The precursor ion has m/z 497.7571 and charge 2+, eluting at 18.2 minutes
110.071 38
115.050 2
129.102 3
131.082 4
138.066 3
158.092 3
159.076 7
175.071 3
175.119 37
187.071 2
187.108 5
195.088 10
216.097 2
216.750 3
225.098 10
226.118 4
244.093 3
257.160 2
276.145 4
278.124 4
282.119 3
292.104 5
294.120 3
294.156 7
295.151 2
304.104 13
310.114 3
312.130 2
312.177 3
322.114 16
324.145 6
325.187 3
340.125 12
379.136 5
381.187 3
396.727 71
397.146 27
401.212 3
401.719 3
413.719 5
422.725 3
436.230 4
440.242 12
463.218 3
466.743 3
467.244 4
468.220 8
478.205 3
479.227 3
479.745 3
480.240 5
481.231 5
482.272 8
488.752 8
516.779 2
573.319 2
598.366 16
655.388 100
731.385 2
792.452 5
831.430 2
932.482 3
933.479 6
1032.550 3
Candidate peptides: {"DSHGVPQVR": "99%"}
Monoisotopic mass: 993.4992 Da
Matched intensity: 73%
Backbone bonds with an ion: 5 of 8
Protein: 40s ribosomal protein s13 (A0A0F7SIP2)
Location: 56-64
Protein's organism: Phaffia rhodozyma
Peak assignments: {"110.071": "H immonium", "158.092": "y(1)-NH3", "175.071": "a(2)", "175.119": "y(1)", "195.088": "int HG", "225.098": "int SH", "226.118": "int PQ", "257.160": "y(2)-NH3", "282.119": "int SHG", "294.156": "int HGV", "312.130": "a(3)", "322.114": "b(3)-H2O", "325.187": "int VPQ", "340.125": "b(3)", "379.136": "b(4)-H2O", "381.187": "int SHGV", "396.727": "y(7)++", "397.146": "b(4)", "440.242": "y(8)++", "478.205": "b(5)-H2O", "482.272": "y(4)-NH3", "488.752": "precursor-H2O++", "598.366": "y(5)", "655.388": "y(6)", "792.452": "y(7)"}
Probable co-eluting peptide: TGGEIVTTSNKPER [z=3] - b(2) 159.076, b(3) 216.097, y(3) 401.212, y(7) 831.430, y(8) 932.482

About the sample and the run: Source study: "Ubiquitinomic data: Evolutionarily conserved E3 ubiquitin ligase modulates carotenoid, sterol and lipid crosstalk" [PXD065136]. The sample originates from Phaffia rhodozyma. Sample conditions: strain: CBS 6938; material: cells; time: 12 h culture; extract: K-ε-GG ubiquitin remnant peptide enrichment. Proteins were proteolysed with trypsin. The fragmentation method was HCD, and the measurements were made on Q Exactive HF-X.